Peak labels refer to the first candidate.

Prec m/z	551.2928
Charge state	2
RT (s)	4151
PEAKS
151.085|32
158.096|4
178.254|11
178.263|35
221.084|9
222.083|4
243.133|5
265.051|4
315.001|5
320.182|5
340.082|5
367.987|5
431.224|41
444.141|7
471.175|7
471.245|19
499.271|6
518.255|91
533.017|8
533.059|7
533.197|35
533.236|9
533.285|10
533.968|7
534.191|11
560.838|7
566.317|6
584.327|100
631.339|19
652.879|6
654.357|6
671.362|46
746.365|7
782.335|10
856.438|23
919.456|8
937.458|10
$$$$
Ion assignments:
y4	431.224
y5	518.255
y6	631.339
y7	746.365
b2	243.133
b4	471.245
b5	584.327
b6	671.362
b8	856.438
b5-H2O	566.317
Candidate: LELDLSGQQV
Conf.: 0.99
Molecular formula: C47H80N12O18
Calculated monoisotopic mass: 1100.5714 Da
Mass error: -0.3 ppm
Bonds covered: 6 of 9
Order not shown by the fragments: L1-E2, G7-Q8, Q9-V10

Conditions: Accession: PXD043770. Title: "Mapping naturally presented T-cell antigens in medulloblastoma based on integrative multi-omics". The biological material was derived from Homo sapiens. Sample conditions: material: brain tumor tissue; clinical group: medulloblastoma; extract: HLA class I immunoprecipitation (W6/32). The peptides were analyzed without enzymatic digestion. The fragmentation method was CID, and the measurements were made on Orbitrap Fusion Lumos.